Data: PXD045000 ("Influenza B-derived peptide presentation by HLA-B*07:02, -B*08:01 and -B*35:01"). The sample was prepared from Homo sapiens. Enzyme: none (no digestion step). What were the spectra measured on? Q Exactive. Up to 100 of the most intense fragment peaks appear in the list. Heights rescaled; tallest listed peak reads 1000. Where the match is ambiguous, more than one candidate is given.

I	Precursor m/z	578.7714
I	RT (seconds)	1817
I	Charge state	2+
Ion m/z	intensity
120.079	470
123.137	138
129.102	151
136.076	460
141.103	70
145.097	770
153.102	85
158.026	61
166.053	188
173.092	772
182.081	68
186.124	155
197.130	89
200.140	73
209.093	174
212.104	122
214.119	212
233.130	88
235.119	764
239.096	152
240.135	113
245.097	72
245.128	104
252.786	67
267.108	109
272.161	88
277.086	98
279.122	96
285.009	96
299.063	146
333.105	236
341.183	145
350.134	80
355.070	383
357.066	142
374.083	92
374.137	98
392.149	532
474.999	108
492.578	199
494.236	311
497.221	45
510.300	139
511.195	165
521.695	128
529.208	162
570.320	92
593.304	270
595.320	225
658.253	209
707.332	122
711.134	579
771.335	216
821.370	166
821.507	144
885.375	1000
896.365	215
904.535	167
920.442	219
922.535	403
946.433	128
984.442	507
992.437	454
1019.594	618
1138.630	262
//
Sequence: TAVNLEHPEM(ox)
Confidence: 0.99
PTMs: oxidation on M10
Formula: C48H77N13O18S
Monoisotopic mass: 1155.5230 Da
Explained intensity: 36%
Cleavages seen: 7 of 9
From protein: Glutathione S-transferase kappa 1 (GSTK1, Q9Y2Q3)
Location: 104-113
Precursor neutral mass: 1155.528 Da
Fragment annotation: 145.097 a2, 166.053 y1, 173.092 b2, 272.161 b3, 277.086 y2-H2O, 374.137 y3-H2O, 392.149 y3, 494.236 NLEH internal, 511.195 y4-H2O, 529.208 y4, 658.253 y5, 707.332 y6-CH4SO, 771.335 y6, 885.375 y7, 920.442 y8-CH4SO, 984.442 y8